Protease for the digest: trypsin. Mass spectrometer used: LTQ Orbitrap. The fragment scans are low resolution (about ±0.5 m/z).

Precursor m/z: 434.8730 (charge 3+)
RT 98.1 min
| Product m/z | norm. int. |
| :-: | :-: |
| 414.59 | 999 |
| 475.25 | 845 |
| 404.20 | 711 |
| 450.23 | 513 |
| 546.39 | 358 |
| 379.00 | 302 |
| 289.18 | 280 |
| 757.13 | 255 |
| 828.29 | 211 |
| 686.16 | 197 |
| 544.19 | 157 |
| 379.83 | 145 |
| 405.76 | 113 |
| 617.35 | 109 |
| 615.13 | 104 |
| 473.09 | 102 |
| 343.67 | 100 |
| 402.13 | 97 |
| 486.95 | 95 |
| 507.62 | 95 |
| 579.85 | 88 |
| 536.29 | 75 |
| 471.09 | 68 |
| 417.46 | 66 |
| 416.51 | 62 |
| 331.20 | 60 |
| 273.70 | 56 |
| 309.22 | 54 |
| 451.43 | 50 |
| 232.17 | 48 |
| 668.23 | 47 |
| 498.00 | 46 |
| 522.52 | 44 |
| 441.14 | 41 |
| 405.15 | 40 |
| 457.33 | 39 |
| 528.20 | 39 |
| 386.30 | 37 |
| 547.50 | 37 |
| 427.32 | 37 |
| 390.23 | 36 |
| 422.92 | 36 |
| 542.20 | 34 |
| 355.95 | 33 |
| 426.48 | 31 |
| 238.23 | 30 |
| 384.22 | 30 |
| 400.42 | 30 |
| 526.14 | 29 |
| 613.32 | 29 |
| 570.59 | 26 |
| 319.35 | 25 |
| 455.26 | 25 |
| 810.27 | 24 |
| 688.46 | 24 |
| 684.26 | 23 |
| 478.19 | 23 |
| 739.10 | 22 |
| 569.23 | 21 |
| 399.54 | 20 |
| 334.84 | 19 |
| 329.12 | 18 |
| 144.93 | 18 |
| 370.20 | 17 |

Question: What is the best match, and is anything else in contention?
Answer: GSDAAAAAAAAADGGR
Est. probability: 0.99
Lower-ranked matches: nothing close

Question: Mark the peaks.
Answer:
144.93	b_2
289.18	y_3
331.20	b_4
343.67	b_9 2+
379.00	b_10 2+
402.13	b_5
404.20	y_4
405.15	y_4 isotope
405.76	b_11-H2O 2+
414.59	b_11 2+
450.23	b_12 2+
473.09	b_6
475.25	y_5
486.95	y_12 2+
507.62	b_13 2+
544.19	b_7
546.39	y_6
547.50	y_6 isotope
579.85	y_14 2+
615.13	b_8
617.35	y_7
686.16	b_9
757.13	b_10
828.29	b_11

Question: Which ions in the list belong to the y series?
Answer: y3, y4, y5, y6, y7, y12 and y14.